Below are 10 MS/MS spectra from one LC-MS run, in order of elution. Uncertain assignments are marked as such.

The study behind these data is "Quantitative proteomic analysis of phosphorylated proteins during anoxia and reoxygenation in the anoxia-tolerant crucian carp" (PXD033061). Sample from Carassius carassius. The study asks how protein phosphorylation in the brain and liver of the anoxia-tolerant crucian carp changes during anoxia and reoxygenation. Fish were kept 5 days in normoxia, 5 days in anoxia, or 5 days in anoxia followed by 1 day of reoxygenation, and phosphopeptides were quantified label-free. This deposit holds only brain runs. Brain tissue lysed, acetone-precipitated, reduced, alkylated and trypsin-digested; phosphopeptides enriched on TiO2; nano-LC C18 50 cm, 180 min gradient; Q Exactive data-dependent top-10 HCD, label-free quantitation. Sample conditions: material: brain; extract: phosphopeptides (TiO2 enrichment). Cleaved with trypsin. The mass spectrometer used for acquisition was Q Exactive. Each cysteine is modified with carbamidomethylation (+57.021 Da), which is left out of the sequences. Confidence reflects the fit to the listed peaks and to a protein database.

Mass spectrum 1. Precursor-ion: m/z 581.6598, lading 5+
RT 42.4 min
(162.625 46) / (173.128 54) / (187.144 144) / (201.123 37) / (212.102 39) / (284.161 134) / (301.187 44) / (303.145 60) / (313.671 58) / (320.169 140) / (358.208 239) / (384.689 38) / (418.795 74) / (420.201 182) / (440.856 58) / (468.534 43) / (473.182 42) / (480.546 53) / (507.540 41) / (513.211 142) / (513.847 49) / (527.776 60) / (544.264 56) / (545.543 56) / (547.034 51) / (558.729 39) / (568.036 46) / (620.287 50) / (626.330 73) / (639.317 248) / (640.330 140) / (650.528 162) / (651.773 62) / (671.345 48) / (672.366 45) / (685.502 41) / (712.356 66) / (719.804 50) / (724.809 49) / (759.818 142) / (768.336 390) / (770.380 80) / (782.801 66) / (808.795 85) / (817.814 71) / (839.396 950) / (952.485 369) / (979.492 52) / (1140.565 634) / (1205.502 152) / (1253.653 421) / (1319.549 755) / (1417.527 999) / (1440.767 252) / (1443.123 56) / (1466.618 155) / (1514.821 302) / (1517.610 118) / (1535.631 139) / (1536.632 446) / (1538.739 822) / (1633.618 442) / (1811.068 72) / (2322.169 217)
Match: YRPS[Phospho]SEHHNDNFSLSTIAEGSHPNK (prob. 0.50) or YRPSS[Phospho]EHHNDNFSLSTIAEGSHPNK (prob. 0.40)
Too few site-determining ions to place the modification firmly.
Protein: Chondroitin sulfate proteoglycan 5-like isoform X5 (LOC113115884, A0A6P6R360); Residues: 424-448; Measured neutral mass: 2903.263 Da
Interpreted peaks for the first candidate: y3+ (358.21) | y6+ (639.32) | y7++ (384.69) | y8+ (839.40) | y8++ (420.20) | y9+ (952.49) | y11+ (1140.57) | y12+ (1253.65) | b2+ (320.17) | b11+ (1417.53) | b11+++ (473.18) | b12++ (782.80) | b21++ (1205.50) | b2-NH3+ (303.15) | b11-H3PO4+ (1319.55) | b12-H3PO4+ (1466.62) | b13-H2O+ (1633.62) | b13-NH3++ (817.81) | internal SL-CO (173.13) | internal SL (201.12) | internal PN (212.10)

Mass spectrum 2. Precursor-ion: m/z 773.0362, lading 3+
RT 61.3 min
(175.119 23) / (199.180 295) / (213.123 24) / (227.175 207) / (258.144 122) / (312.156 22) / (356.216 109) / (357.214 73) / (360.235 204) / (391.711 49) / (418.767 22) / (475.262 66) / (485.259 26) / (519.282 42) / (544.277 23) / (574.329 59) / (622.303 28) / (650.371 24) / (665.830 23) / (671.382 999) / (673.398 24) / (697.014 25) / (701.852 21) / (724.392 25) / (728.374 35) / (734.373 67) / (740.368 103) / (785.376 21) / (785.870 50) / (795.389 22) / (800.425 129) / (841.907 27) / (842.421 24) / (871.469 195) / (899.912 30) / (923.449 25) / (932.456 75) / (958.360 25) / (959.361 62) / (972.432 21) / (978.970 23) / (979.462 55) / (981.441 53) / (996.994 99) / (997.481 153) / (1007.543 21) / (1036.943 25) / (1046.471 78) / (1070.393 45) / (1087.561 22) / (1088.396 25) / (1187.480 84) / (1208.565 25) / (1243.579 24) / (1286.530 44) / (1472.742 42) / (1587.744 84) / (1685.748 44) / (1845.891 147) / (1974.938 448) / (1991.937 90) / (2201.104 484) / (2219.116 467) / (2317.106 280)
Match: LLEYLDKTSS[Phospho]SEAEPVDKGR (prob. 0.45) or LLEYLDKTS[Phospho]SSEAEPVDKGR (prob. 0.40) or LLEYLDKTSSS[Phospho]EAEPVDKGR (prob. 0.10)
Too few site-determining ions to place the modification firmly.
Measured neutral mass: 2316.087 Da
Interpreted peaks for the first candidate: y1+ (175.12) | y3+ (360.24) | y4+ (475.26) | y5+ (574.33) | y6+ (671.38) | y7+ (800.43) | y8+ (871.47) | y10++ (544.28) | y14++ (785.87) | y15+ (1685.75) | y16++ (899.91) | y17++ (981.44) | b2+ (227.18) | b3+ (356.22) | b4+ (519.28) | y7-H2O++ (391.71) | y12-H3PO4+ (1243.58) | y12-H3PO4++ (622.30) | y14-H3PO4+ (1472.74) | y15-H3PO4+ (1587.74) | y17-H3PO4++ (932.46) | y17-H2O++ (972.43) | y18-H3PO4++ (996.99) | a2+ (199.18) | prec-H3PO4+++ (740.37) | prec+ (2317.11) | internal PVD (312.16) | internal LDK (357.21)

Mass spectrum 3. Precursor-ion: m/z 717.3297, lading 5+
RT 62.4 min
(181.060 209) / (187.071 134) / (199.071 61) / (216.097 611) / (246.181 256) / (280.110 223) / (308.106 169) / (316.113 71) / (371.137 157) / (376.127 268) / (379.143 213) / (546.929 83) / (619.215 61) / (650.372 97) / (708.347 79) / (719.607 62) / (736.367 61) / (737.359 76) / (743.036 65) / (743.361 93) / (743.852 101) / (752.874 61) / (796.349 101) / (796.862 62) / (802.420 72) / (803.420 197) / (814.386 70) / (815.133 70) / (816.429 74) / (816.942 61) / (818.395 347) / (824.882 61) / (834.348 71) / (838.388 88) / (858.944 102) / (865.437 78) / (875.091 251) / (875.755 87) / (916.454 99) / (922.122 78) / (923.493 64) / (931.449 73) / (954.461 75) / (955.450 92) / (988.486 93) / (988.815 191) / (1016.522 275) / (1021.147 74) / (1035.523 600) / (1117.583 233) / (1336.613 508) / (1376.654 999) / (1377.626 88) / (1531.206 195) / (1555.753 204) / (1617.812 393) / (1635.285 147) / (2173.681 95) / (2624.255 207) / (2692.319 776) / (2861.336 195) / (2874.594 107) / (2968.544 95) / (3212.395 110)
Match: not identified
Measured neutral mass: 3581.612 Da

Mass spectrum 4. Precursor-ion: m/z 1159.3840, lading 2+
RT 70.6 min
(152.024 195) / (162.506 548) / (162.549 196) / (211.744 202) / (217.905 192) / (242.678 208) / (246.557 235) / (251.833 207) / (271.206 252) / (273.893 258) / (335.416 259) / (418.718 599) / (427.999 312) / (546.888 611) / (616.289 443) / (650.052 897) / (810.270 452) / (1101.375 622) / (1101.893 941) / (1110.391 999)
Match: no confident match
Measured neutral mass: 2316.753 Da

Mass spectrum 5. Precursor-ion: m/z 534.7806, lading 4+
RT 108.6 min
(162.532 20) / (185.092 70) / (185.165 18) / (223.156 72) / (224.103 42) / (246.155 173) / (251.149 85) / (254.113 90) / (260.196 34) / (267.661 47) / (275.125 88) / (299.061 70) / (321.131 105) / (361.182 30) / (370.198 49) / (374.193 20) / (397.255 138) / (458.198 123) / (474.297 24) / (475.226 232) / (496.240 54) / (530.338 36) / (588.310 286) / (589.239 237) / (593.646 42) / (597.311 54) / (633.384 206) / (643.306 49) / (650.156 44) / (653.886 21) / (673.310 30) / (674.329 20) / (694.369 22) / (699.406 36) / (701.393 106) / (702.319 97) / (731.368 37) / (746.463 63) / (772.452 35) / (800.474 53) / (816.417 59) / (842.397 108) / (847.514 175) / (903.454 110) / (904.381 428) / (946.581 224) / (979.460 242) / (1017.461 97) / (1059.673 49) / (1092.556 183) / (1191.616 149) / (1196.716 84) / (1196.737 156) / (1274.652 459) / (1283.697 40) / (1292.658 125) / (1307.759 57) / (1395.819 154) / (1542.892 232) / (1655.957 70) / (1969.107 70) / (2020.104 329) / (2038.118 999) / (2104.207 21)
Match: SPS[Phospho]ELFAQHIVTIVHHIK (prob. 0.60) or S[Phospho]PSELFAQHIVTIVHHIK (prob. 0.40)
Too few site-determining ions to place the modification firmly.
Measured neutral mass: 2135.093 Da
Interpreted peaks for the first candidate: y2+ (260.20) | y3+ (397.26) | y4++ (267.66) | y5+ (633.38) | y6+ (746.46) | y7+ (847.51) | y8+ (946.58) | y9+ (1059.67) | y9++ (530.34) | y10+ (1196.72) | y12+ (1395.82) | y13+ (1542.89) | y14+ (1655.96) | b2+ (185.09) | y11-NH3+ (1307.76) | y11-H2O++ (653.89) | b3-H3PO4+ (254.11) | b5-H3PO4+ (496.24) | b6-H3PO4+ (643.31) | b8-H3PO4+ (842.40) | b9-H3PO4+ (979.46) | b10-H3PO4+ (1092.56) | b11-H3PO4+ (1191.62) | b12-H3PO4+ (1292.66) | internal VHH (374.19)
Likely also present: ARDDMISDLLNDAR, charge 3, m/z 535.59; its peaks: y2+ (246.16) | y3+ (361.18) | b4+ (458.20) | y4+ (475.23) | y5+ (588.31) | b5+ (589.24) | y6+ (701.39) | b6+ (702.32) | y7+ (816.42) | y8+ (903.45) | b8+ (904.38) | b9+ (1017.46)

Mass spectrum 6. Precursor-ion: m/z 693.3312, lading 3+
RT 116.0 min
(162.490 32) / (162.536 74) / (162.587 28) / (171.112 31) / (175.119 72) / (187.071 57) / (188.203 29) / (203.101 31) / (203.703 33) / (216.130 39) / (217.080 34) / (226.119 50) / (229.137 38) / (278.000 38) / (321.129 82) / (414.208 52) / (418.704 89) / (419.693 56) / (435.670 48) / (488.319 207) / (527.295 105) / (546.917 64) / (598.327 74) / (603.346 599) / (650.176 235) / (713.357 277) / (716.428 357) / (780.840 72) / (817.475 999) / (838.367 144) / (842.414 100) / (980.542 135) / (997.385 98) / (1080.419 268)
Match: RTSS[Phospho]IADEGTYTLDSIIR (prob. 0.40) or RTS[Phospho]SIADEGTYTLDSIIR (prob. 0.35) or RT[Phospho]SSIADEGTYTLDSIIR (prob. 0.20)
Too few site-determining ions to place the modification firmly.
Measured neutral mass: 2076.972 Da
Interpreted peaks for the first candidate: y1+ (175.12) | y4+ (488.32) | y5+ (603.35) | y6+ (716.43) | y7+ (817.48) | y8+ (980.54) | b4-H3PO4+ (414.21) | b5-H3PO4+ (527.30) | b6-H3PO4+ (598.33) | b7-H3PO4+ (713.36) | internal AD (187.07)

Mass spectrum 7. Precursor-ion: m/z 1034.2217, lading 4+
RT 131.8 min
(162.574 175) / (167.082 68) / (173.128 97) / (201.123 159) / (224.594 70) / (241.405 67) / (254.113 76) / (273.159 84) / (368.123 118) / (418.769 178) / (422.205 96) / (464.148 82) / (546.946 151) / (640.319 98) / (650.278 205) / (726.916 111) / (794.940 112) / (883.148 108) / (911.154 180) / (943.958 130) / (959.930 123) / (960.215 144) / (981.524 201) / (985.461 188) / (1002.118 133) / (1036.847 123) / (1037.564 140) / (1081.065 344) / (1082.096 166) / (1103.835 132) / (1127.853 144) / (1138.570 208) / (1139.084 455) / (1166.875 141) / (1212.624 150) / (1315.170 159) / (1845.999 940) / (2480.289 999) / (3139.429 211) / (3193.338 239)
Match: SLS[Phospho]PSSVSSDSTYEM[Oxidation]GFDSLDGSLHNLRPSMSGLHLVK (prob. 0.50) or something unlisted (prob. 0.50)
Measured neutral mass: 4132.858 Da
Interpreted peaks: y14++ (794.94) | y17+ (1846.00) | y19++ (1037.56) | y20++ (1081.07) | y23+ (2480.29) | y30+++ (1103.84) | b2+ (201.12) | b3+ (368.12) | b7-H3PO4+ (640.32) | a2+ (173.13)

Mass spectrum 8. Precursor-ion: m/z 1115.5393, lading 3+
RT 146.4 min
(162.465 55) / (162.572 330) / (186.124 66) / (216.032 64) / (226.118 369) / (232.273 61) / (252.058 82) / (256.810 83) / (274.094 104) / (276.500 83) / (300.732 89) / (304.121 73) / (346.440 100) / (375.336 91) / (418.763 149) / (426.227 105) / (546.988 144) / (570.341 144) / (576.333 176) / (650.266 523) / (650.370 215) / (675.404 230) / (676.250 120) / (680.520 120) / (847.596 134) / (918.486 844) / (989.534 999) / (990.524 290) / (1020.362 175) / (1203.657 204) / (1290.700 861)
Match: RLSNVSSSGSINMTDS[Phospho]PQLSTLADQVSASLAK (prob. 0.30) or RLSNVSSSGS[Phospho]INMTDSPQLSTLADQVSASLAK (prob. 0.05) or RLSNVSSS[Phospho]GSINMTDSPQLSTLADQVSASLAK (prob. 0.05) or RLSNVSS[Phospho]SGSINMTDSPQLSTLADQVSASLAK (prob. 0.05) or something unlisted (prob. 0.55)
Too few site-determining ions to place the modification firmly.
Measured neutral mass: 3343.596 Da
Interpreted peaks for the first candidate: y6+ (576.33) | y7+ (675.40) | y9+ (918.49) | y10+ (989.53) | y12+ (1203.66) | y13+ (1290.70) | b5+ (570.34) | internal PQ (226.12)

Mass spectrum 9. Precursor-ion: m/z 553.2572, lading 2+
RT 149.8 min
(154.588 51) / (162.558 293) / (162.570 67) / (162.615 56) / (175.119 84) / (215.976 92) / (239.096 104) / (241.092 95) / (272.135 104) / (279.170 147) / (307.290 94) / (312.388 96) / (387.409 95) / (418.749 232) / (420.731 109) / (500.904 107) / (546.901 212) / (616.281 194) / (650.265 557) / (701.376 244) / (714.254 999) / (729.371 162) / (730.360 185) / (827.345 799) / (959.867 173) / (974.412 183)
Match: no reliable match
Measured neutral mass: 1104.500 Da

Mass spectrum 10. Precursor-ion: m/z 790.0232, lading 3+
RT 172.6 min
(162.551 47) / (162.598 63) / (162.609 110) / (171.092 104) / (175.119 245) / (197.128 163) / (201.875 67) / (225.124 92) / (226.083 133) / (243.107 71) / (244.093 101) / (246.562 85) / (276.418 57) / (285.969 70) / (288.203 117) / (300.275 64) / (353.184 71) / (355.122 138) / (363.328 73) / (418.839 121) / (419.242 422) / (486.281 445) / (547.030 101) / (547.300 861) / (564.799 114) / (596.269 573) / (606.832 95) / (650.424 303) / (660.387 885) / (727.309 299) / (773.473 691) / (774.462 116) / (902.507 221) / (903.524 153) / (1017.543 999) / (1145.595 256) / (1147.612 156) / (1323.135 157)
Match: [Gln->pyro-Glu]-QIENQMS[Phospho]TEVQDELLQMLR (prob. 0.55) or [Gln->pyro-Glu]-QIENQMST[Phospho]EVQDELLQMLR (prob. 0.40)
Too few site-determining ions to place the modification firmly.
Measured neutral mass: 2367.048 Da
Interpreted peaks for the first candidate: y1+ (175.12) | y2+ (288.20) | y3+ (419.24) | y4+ (547.30) | y5+ (660.39) | y6+ (773.47) | y7+ (902.51) | y8+ (1017.54) | y9+ (1145.60) | b2+ (225.12) | b5+ (596.27) | b6+ (727.31) | a2+ (197.13) | internal EN-H2O (226.08) | internal NQ (243.11) | internal EN (244.09)